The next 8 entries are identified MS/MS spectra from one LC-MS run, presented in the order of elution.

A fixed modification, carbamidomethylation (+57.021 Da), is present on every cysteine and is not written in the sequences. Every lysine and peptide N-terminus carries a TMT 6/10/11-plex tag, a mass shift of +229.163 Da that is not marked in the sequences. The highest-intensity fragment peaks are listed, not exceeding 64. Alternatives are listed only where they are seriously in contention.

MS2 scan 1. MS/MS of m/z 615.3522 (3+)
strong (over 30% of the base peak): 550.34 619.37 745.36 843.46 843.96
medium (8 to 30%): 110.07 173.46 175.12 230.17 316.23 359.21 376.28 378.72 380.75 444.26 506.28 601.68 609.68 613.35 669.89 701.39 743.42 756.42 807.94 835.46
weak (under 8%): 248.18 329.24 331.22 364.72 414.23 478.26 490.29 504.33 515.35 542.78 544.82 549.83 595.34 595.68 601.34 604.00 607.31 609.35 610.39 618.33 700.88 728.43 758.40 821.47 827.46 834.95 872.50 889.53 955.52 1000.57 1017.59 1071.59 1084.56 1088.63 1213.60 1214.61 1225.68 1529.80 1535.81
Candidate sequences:
1) EFLHAQEEVKR [99%]
Organism: Homo sapiens
Order taken from the database: V9-K10
Fragment ions: 110.07 (imm. H), 175.12 (y1), 230.17 (intact tag), 316.23 (y3++), 331.22 (a1), 359.21 (b1), 378.72 (b4++), 380.75 (y4++), 414.23 (b5++), 478.26 (b6++), 506.28 (b2), 515.35 (y2-NH3), 542.78 (b7++), 544.82 (y7++), 607.31 (b8++), 609.35 (precursor-H2O+++), 609.68 (precursor-NH3+++), 613.35 (y8++), 619.37 (b3), 669.89 (y9++), 728.43 (a4), 743.42 (y10++), 756.42 (b4), 827.46 (b5), 835.46 (b10++), 872.50 (y5-NH3), 889.53 (y5), 955.52 (b6), 1000.57 (y6-NH3), 1017.59 (y6), 1071.59 (y7-NH3), 1084.56 (b7), 1088.63 (y7), 1213.60 (b8), 1214.61 (b8 iso1), 1225.68 (y8)

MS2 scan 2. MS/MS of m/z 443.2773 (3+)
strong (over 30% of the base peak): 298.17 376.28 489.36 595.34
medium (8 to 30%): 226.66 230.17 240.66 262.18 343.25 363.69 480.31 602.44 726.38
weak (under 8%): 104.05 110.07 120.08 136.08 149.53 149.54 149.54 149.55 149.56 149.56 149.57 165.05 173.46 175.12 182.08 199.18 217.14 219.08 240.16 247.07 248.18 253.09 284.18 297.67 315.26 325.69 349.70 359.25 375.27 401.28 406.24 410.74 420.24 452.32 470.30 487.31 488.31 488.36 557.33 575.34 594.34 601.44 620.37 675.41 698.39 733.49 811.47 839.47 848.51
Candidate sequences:
1) LHDMILK [90%]
2) LHDMIIK [10%]
Order taken from the database: none
Fragment ions (top candidate): 104.05 (imm. M), 110.07 (imm. H), 219.08 (DM-CO internal), 230.17 (intact tag), 240.66 (b2++), 247.07 (DM internal), 253.09 (HD internal), 298.17 (b3++), 315.26 (a1), 343.25 (b1), 359.25 (y1-NH3), 363.69 (b4++), 376.28 (y1), 420.24 (b5++), 452.32 (a2), 480.31 (b2), 489.36 (y2), 595.34 (b3), 602.44 (y3), 698.39 (a4), 726.38 (b4), 733.49 (y4), 811.47 (a5), 839.47 (b5), 848.51 (y5)

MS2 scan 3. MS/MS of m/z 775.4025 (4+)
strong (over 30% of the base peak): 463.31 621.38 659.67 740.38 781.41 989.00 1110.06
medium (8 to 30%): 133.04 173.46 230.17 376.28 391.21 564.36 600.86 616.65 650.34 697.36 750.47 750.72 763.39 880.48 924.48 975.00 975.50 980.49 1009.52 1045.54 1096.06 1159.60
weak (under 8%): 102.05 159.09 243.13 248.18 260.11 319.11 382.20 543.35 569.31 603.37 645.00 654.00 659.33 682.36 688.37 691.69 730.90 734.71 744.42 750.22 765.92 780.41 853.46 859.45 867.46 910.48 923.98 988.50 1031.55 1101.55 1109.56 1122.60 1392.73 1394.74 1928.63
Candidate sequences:
1) KINRDDEMSWNEIEVCGTSK [99%]
Organism: Homo sapiens
Order taken from the database: K1-D5, E7-M8, S9-W10
Fragment ions: 102.05 (imm. E), 133.04 (imm. C(cam)), 159.09 (imm. W), 230.17 (intact tag), 243.13 (EI internal), 260.11 (VC internal), 319.11 (CGT internal), 376.28 (y1), 382.20 (y5-H2O++), 391.21 (y5++), 463.31 (y2), 543.35 (b5++), 564.36 (y3), 600.86 (b6++), 603.37 (y4-H2O), 616.65 (b11+++), 621.38 (y4), 659.67 (b12+++), 697.36 (b13+++), 730.90 (b8++), 740.38 (b14+++), 763.39 (y5-H2O), 781.41 (y5), 867.46 (b10++), 880.48 (y6), 924.48 (b11++), 980.49 (b12-NH3++), 989.00 (b12++), 1009.52 (y7), 1045.54 (b13++), 1101.55 (b14-NH3++), 1110.06 (b14++), 1122.60 (y8), 1159.60 (b15++)

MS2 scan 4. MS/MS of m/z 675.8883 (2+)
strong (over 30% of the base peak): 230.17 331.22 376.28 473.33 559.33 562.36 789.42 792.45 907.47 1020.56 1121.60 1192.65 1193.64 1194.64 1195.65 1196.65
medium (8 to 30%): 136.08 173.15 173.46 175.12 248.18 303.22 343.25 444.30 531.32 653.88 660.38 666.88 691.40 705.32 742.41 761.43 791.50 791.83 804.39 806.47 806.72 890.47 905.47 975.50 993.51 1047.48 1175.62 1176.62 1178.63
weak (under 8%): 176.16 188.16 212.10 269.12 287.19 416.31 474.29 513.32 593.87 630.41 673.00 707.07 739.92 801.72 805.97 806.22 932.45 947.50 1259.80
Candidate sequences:
1) TLDTEWK [99%]
Organism: Homo sapiens
Order taken from the database: none
Fragment ions: 230.17 (intact tag), 303.22 (a1), 331.22 (b1), 376.28 (y1), 416.31 (a2), 444.30 (b2), 559.33 (b3), 562.36 (y2), 660.38 (b4), 666.88 (precursor-H2O++), 691.40 (y3), 761.43 (a5), 789.42 (b5), 792.45 (y4), 907.47 (y5), 947.50 (a6), 975.50 (b6), 1020.56 (y6)

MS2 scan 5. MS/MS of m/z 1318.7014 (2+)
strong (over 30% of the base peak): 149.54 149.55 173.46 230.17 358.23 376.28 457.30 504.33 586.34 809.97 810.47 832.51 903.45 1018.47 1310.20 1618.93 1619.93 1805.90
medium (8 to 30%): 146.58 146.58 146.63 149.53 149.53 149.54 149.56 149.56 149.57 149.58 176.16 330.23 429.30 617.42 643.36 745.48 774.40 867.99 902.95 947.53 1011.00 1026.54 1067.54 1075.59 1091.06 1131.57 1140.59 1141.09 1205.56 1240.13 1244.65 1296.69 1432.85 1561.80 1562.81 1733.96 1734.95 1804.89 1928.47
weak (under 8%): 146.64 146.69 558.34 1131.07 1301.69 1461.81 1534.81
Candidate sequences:
1) QVEGMEDWKQDSQLQK [99%]
Organism: Homo sapiens
Order taken from the database: none
Fragment ions: 230.17 (intact tag), 330.23 (a1), 358.23 (b1), 376.28 (y1), 429.30 (a2), 457.30 (b2), 504.33 (y2), 558.34 (a3), 586.34 (b3), 617.42 (y3), 643.36 (b4), 745.48 (y4), 774.40 (b5), 809.97 (y9++), 810.47 (y9++ iso1), 832.51 (y5), 902.95 (b11++), 903.45 (b6), 947.53 (y6), 1018.47 (b7), 1075.59 (y7), 1131.07 (b15++), 1131.57 (y15-NH3++), 1310.20 (precursor-NH3++), 1432.85 (y8), 1561.80 (b9), 1562.81 (b9 iso1), 1618.93 (y9), 1619.93 (y9 iso1), 1733.96 (y10), 1734.95 (y10 iso1), 1804.89 (b11)

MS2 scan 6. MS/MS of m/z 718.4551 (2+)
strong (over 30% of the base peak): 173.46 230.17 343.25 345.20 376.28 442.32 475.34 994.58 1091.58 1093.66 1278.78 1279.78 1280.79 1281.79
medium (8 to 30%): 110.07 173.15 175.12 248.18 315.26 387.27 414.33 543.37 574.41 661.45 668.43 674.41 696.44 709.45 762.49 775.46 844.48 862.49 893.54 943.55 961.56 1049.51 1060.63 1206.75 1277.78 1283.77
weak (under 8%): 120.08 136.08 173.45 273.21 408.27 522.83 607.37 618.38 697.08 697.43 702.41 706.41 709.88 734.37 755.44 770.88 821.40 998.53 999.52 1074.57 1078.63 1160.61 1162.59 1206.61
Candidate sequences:
1) LVTMTSVVK [99%]
Organism: Homo sapiens
Order taken from the database: none
Fragment ions: 230.17 (intact tag), 315.26 (a1), 343.25 (b1), 376.28 (y1), 414.33 (a2), 442.32 (b2), 475.34 (y2), 543.37 (b3), 574.41 (y3), 661.45 (y4), 674.41 (b4), 709.45 (precursor-H2O++), 762.49 (y5), 775.46 (b5), 844.48 (b6-H2O), 862.49 (b6), 893.54 (y6), 943.55 (b7-H2O), 961.56 (b7), 994.58 (y7), 1060.63 (b8), 1093.66 (y8)

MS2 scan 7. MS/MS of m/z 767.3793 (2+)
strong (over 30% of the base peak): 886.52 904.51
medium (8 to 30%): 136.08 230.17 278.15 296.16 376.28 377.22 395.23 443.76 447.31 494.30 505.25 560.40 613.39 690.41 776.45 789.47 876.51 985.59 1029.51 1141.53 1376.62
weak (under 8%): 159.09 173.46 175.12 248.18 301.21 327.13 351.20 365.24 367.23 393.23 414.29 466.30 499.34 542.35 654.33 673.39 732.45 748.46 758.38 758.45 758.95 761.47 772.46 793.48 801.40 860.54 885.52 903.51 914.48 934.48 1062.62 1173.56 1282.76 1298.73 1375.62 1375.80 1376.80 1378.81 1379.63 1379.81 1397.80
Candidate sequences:
1) YSSSFLDSGWR [90%]
Organism: Homo sapiens
Order taken from the database: S8-G9
Fragment ions: 136.08 (imm. Y), 159.09 (imm. W), 175.12 (y1), 230.17 (intact tag), 365.24 (a1), 393.23 (b1), 505.25 (y4), 654.33 (b4), 758.38 (precursor-H2O++), 801.40 (b5), 914.48 (b6), 1029.51 (b7), 1141.53 (y10), 1173.56 (b9)
Likely also present: AIQMVANSLK, 2+, precursor 766.96. Ions: 376.28 (y1), 414.29 (b2), 542.35 (b3), 673.39 (b4), 761.47 (y5), 772.46 (b5), 860.54 (y6)

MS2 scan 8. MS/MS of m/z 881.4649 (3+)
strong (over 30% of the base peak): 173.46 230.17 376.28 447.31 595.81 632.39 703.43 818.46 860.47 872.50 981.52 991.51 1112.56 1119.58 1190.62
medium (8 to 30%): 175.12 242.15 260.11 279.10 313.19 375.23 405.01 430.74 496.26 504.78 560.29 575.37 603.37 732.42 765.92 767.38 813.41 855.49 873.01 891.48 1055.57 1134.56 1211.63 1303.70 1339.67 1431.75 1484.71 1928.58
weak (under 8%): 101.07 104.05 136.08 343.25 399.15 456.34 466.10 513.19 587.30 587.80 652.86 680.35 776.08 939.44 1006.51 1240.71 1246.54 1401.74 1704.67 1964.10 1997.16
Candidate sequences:
1) LLM[Oxidation]EQMQALQVMYDAGQAK [99%]
Organism: Homo sapiens
Order taken from the database: none
Fragment ions: 101.07 (imm. Q), 104.05 (imm. M), 136.08 (imm. Y), 230.17 (intact tag), 242.15 (LQ internal), 260.11 (QM internal), 279.10 (YD internal), 313.19 (QAL internal), 343.25 (b1), 376.28 (y1), 447.31 (y2), 456.34 (b2), 575.37 (y3), 603.37 (b3), 632.39 (y4), 703.43 (y5), 732.42 (b4), 767.38 (y18+++), 818.46 (y6), 860.47 (b5), 981.52 (y7), 991.51 (b6), 1055.57 (b7-CH4SO), 1112.56 (y8), 1119.58 (b7), 1190.62 (b8), 1211.63 (y9), 1303.70 (b9), 1339.67 (y10), 1431.75 (b10)

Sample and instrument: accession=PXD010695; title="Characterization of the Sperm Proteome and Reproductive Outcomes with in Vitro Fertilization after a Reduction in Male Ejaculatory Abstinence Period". Sampled organism(s): Homo sapiens. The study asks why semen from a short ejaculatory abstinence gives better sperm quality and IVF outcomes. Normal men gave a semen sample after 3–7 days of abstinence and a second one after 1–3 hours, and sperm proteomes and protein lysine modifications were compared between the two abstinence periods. Conditions of this sample: material: sperm from semen; clinical group: normal. Proteolytic enzyme: trypsin. Spectra were acquired by HCD fragmentation; the instrument was Orbitrap Fusion.